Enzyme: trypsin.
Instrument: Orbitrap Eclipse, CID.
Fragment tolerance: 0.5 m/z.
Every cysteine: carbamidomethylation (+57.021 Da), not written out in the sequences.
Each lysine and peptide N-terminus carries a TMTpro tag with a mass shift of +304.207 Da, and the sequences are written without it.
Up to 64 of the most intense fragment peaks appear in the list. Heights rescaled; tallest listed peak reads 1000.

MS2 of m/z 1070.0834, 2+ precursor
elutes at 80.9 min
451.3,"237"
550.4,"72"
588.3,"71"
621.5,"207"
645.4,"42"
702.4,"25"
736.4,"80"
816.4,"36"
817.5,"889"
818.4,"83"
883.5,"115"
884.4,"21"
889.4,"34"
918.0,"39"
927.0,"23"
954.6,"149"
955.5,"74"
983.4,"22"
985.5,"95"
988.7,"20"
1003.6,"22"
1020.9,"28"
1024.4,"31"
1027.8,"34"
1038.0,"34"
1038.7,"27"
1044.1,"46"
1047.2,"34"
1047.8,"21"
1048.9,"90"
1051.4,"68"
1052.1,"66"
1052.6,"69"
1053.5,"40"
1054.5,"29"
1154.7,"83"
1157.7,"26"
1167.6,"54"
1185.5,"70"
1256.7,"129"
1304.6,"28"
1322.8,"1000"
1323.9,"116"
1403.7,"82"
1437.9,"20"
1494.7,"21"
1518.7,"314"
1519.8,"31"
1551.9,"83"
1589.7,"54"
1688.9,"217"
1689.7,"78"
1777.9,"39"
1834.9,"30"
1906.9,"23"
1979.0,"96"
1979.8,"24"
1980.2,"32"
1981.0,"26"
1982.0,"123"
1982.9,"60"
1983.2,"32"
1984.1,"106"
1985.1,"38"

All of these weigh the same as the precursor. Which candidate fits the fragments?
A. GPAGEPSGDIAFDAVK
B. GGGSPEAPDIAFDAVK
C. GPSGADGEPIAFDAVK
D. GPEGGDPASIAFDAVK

It's D: GPEGGDPASIAFDAVK.

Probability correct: 0.99
Fragment matches: 451.3 = y1 +K | 550.4 = y2 +V | 621.5 = y3 +A | 736.4 = y4 +D | 883.5 = y5 +F | 954.6 = y6 +A | 1154.7 = y8 +SI | 1322.8 = y10 +PA | 1437.9 = y11 +D | 1494.7 = y12 +G | 1551.9 = y13 +G | 1777.9 = y15 +PE | 889.4 = y15^2 | 588.3 = b3 +GPE | 645.4 = b4 +G | 702.4 = b5 +G | 817.5 = b6 +D | 985.5 = b8 +PA | 1185.5 = b10 +SI | 1256.7 = b11 +A | 1403.7 = b12 +F | 1518.7 = b13 +D | 1589.7 = b14 +A | 1688.9 = b15 +V | 1167.6 = b10-18 | 818.4 = b6+i | 884.4 = y5+i | 955.5 = y6+i | 1323.9 = y10+i | 1519.8 = b13+i | 1689.7 = b15+i